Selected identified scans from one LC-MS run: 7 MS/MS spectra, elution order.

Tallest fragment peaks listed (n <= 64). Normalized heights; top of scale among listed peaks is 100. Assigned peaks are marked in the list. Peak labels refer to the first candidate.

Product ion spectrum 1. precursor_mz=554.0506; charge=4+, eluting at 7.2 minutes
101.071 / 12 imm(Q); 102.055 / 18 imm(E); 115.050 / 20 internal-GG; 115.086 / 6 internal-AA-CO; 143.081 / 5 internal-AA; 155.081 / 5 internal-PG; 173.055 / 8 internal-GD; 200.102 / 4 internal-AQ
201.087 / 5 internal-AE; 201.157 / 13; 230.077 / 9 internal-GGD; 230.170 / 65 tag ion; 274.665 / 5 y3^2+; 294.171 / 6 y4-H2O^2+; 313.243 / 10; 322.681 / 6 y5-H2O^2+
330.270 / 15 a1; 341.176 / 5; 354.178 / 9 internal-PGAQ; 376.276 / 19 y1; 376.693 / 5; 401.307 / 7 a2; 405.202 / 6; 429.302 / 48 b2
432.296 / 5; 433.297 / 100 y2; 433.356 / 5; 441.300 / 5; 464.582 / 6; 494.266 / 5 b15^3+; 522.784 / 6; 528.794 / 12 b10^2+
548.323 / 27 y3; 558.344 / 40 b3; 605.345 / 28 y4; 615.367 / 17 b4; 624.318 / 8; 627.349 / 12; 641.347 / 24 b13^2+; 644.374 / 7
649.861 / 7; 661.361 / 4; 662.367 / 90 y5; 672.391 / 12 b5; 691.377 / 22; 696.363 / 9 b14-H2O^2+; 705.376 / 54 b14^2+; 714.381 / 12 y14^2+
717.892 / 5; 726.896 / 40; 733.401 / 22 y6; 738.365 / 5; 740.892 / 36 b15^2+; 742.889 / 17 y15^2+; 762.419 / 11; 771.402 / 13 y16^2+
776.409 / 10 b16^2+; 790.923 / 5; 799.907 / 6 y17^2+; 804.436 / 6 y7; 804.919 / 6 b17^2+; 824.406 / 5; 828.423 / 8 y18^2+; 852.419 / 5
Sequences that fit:
1. K[TMT6plex]AEGGGGGGRPGAQAAGGDGK[TMT6plex] (high)

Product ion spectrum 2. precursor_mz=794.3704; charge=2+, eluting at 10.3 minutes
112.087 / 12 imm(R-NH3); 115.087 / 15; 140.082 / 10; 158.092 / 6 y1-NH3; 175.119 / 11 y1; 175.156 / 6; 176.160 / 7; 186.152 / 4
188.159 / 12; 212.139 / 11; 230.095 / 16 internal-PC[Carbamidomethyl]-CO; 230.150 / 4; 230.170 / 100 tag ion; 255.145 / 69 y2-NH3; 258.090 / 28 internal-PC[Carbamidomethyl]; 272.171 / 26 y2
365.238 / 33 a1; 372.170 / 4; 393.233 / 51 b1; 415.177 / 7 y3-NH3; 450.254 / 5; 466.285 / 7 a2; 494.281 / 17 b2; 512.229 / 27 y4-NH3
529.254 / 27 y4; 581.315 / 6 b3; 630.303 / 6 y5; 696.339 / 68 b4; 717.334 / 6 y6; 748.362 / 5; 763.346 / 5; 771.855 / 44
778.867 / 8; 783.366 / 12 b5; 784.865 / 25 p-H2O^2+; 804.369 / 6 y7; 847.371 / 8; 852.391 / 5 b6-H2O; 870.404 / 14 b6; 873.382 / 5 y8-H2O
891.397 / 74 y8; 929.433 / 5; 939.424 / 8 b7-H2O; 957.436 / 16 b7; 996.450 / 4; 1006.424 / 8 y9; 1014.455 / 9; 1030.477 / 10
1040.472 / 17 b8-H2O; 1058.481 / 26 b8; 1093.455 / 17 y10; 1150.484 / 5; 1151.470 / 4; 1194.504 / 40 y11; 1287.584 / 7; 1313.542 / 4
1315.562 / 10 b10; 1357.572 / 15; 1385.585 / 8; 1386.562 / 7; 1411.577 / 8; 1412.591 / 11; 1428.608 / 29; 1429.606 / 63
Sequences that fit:
1. [TMT6plex]-YTSDSSSTPC[Carbamidomethyl]PR isolated at M+1 (high)

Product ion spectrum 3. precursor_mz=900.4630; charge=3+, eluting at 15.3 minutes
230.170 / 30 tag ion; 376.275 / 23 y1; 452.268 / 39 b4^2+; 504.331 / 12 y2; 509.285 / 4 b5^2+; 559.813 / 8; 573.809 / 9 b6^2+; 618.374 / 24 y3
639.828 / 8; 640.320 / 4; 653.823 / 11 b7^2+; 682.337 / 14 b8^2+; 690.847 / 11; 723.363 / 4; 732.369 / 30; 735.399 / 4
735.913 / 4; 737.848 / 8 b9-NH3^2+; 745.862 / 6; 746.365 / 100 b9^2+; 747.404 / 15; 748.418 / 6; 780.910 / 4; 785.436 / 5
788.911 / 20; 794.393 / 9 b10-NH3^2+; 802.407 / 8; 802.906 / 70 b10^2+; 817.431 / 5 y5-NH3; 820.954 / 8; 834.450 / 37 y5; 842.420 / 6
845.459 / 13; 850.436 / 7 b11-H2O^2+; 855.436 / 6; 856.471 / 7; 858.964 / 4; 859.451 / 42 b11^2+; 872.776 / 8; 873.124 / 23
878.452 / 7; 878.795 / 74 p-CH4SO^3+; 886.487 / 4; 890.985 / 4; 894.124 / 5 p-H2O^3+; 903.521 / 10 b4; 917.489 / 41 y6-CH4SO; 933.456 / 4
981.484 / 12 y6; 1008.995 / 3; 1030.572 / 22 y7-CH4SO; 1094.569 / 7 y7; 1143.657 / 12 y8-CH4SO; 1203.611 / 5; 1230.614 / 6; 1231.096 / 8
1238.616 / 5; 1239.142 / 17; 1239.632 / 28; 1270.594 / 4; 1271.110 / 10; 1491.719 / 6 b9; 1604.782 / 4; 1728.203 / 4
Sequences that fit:
1. [TMT6plex]-SNK[TMT6plex]DNEC[Carbamidomethyl]GQLLM[Oxidation]SENQK[TMT6plex] isolated at M+1 (high)

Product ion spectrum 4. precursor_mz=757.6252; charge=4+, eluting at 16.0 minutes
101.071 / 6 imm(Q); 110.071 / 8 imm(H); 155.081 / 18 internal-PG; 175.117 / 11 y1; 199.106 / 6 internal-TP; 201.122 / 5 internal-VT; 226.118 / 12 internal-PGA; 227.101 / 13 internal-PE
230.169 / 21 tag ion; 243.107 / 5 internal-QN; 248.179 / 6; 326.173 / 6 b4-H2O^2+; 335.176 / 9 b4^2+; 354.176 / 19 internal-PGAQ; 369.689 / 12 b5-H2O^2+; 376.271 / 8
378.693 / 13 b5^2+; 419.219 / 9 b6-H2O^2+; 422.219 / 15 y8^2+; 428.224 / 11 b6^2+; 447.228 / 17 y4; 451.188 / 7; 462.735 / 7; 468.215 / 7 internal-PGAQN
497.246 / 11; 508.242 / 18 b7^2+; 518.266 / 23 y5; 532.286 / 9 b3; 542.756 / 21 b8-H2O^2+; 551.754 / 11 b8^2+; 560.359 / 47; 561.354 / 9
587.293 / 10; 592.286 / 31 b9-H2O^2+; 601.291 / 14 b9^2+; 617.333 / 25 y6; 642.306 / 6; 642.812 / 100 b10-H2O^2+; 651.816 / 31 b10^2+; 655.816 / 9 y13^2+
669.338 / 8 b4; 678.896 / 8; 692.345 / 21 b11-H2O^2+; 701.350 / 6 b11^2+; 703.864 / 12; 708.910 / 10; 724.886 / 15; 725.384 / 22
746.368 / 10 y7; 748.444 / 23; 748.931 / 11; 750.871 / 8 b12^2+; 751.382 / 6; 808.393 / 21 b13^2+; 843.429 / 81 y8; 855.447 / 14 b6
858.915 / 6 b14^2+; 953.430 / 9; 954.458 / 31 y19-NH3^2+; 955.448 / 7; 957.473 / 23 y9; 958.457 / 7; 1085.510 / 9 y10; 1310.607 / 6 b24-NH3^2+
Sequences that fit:
1. [TMT6plex]-SSQHSVC[Carbamidomethyl]SVTVVDTPGAQNPEVAGQSR isolated at M+1 (high)

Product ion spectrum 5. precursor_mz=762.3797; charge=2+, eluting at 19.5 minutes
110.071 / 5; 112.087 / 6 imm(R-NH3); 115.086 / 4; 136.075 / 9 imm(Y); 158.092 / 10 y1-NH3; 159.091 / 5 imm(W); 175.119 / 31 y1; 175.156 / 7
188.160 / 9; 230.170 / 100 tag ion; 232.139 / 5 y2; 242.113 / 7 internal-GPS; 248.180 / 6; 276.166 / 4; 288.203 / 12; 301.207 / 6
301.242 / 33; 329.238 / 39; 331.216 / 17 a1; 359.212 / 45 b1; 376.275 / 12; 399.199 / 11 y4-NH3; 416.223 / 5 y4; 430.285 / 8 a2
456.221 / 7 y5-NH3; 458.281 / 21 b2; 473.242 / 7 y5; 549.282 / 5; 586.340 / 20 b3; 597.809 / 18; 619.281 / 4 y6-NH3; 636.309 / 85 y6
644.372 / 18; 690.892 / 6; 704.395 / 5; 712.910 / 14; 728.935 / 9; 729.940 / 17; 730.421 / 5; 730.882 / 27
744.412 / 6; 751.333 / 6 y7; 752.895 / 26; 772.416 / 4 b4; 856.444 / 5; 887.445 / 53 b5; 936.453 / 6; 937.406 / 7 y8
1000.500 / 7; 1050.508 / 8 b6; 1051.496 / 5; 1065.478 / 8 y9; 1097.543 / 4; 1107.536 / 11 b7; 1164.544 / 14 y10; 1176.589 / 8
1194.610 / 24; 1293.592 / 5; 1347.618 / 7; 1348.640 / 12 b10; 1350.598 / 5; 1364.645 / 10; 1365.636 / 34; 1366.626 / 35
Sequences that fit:
1. [TMT6plex]-EVQWDYGPSGR isolated at M+1 (high)

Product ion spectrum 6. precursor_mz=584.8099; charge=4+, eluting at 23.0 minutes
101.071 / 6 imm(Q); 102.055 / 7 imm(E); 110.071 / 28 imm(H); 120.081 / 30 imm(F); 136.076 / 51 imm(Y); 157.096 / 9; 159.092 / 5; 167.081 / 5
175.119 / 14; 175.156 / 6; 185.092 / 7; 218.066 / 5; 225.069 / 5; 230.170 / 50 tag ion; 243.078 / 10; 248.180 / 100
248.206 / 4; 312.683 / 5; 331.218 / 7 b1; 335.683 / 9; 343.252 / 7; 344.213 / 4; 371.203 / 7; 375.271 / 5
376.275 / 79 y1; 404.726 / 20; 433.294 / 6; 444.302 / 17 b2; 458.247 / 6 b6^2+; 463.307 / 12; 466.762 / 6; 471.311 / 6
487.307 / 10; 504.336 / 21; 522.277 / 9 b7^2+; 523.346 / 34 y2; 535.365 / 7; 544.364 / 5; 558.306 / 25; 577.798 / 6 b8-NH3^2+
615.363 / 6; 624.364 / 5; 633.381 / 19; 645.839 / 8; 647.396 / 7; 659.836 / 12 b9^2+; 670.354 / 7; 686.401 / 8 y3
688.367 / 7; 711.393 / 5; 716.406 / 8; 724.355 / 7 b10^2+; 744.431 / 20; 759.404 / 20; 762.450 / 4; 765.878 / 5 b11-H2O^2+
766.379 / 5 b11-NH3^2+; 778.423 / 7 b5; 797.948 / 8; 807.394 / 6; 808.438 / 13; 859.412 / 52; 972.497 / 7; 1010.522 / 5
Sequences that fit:
1. [TMT6plex]-TLYGNHQQFETTYFK[TMT6plex] isolated at M+1 (high)

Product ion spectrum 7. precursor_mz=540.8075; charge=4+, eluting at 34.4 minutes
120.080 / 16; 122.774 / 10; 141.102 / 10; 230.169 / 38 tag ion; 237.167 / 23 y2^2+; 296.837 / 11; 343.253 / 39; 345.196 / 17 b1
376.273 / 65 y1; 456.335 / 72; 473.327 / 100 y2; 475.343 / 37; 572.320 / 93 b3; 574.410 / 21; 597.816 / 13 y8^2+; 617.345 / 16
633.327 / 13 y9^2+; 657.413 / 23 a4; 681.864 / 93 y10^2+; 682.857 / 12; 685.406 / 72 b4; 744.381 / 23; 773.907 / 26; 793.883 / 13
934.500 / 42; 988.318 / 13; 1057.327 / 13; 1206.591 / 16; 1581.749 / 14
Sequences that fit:
1. [TMT6plex]-DLNLLPASWPESLPK[TMT6plex] with a sodium ion in place of a proton (+21.982 Da); the site is not settled (fairly high)

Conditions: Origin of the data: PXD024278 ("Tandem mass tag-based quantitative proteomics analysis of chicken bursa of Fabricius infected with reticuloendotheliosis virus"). Organism of origin: Gallus gallus. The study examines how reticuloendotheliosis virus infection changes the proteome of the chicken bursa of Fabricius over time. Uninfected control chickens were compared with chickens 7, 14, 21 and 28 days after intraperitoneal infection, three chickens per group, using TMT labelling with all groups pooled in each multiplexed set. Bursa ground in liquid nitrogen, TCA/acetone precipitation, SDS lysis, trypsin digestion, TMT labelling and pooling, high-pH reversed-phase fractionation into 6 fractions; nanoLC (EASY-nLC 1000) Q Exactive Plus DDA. The sample: strain: specific-pathogen-free chicken; material: bursa of Fabricius; fraction: 8. Digest: trypsin. Precursors were fragmented using HCD; instrument: Q Exactive Plus.